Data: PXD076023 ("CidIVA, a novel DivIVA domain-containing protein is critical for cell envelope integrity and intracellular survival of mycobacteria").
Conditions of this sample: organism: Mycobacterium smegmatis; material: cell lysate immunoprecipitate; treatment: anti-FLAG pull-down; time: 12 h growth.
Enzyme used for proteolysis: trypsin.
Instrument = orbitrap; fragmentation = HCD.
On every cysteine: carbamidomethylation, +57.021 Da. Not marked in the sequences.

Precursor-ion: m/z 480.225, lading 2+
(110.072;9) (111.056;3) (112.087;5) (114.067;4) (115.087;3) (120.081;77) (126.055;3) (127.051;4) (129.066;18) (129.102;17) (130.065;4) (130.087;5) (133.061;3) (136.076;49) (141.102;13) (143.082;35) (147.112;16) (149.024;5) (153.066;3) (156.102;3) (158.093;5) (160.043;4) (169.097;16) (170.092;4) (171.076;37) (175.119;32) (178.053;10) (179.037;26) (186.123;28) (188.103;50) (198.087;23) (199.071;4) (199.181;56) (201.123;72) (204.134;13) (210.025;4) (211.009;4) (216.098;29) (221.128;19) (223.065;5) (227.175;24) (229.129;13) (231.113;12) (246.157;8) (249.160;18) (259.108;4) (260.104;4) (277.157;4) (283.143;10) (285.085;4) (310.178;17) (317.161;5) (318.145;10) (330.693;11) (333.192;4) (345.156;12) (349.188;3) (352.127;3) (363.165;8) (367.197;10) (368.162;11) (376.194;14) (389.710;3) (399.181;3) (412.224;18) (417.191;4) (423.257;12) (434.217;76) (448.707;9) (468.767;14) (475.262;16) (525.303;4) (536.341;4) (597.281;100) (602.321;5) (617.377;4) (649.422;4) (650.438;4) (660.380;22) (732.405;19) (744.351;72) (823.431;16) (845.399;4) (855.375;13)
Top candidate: NTFYGMAR, 99%
Theoretical neutral mass: 958.4331 Da
Cleavages seen: 6 of 7
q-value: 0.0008
Precursor neutral mass: 958.435 Da
Stretches of unproven order: G5-M6
Identified fragments: 175.119 [y1+] | 246.157 [y2+] | 434.217 [y4+] | 597.281 [y5+] | 744.351 [y6+] | 845.399 [y7+] | 216.098 [b2+] | 363.165 [b3+] | 158.093 [y1-NH3+] | 229.129 [y2-NH3+] | 417.191 [y4-NH3+] | 198.087 [b2-H2O+] | 199.071 [b2-NH3+] | 345.156 [b3-H2O+] | 188.103 [a2+] | 368.162 [FYG internal] | 112.087 [R-NH3 immonium] | 120.081 [F immonium] | 136.076 [Y immonium]